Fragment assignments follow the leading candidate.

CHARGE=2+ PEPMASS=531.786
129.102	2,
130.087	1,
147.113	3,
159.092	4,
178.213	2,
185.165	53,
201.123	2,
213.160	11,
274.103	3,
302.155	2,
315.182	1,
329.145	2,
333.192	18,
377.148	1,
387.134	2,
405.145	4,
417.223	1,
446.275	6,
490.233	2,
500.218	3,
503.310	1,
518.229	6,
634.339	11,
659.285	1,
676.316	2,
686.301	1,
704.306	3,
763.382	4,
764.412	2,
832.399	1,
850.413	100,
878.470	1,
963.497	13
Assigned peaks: 129.102 = y_1-H2O | 130.087 = y_1-NH3 | 147.113 = y_1 | 159.092 = Imm-W | 185.165 = a_2 | 201.123 = int IS | 213.160 = b_2 | 274.103 = int SEG | 302.155 = int GML | 315.182 = y_2-H2O | 333.192 = y_2 | 405.145 = int SEGM | 446.275 = y_3 | 634.339 = y_5 | 763.382 = y_6 | 832.399 = y_7-H2O | 850.413 = y_7 | 963.497 = y_8
Sequences that fit:
- VISEGMLWK (prob. 99%)
PTMs: none; Molecular formula: C49H79N11O13S; Intensity explained: 89%; Bonds covered: 7 of 8; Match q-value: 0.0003; Residues the ladder does not order: G5-M6

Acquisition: Species listed for the study: Spodoptera frugiperda and Trichoplusia ni. Recorded for this sample: strain: High Five; material: cells; extract: tryptic peptides, high pH reversed-phase prefractionated; method: MaxQuant Andromeda peak list, HCD FTMS. Protease used: trypsin. Note that fragments of known charge are reported as if singly charged.